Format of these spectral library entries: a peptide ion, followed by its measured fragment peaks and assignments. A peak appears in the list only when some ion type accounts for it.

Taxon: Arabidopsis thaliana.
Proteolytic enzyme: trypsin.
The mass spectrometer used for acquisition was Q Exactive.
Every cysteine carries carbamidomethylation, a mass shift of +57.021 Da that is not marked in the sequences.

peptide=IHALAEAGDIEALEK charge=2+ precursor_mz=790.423
460.2762 9 y4
506.3120 7 b5
560.7929 2 b11²⁺
589.3254 6 y5
635.3566 6 b6
702.4042 8 y6
706.3846 4 b7
725.3756 3 y14-NH3²⁺
733.8813 27 y14²⁺
781.4097 2 precursor-H2O²⁺
817.4334 3 y7
874.4554 11 y8
878.4432 8 b9
945.4931 18 y9
991.5315 5 b10
1056.5316 4 y10-H2O
1074.5359 23 y10
1120.5635 7 b11
1145.5728 45 y11
1191.6085 10 b12
1258.6566 47 y12
1329.6973 100 y13
Reliability: secure, 99%

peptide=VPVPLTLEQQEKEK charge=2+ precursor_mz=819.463
554.3229 1 internal PLTLE
566.7987 4 y9²⁺
623.3375 1 y10²⁺
662.8609 6 y11-H2O²⁺
671.8693 52 y11²⁺
721.4080 3 y12²⁺
769.9272 6 y13²⁺
789.4147 3 y6
918.4537 4 y7
1031.5411 8 y8
1132.5925 17 y9
1245.6700 11 y10
1324.7056 4 y11-H2O
1342.7285 100 y11
1441.7909 18 y12
Reliability: secure, 99%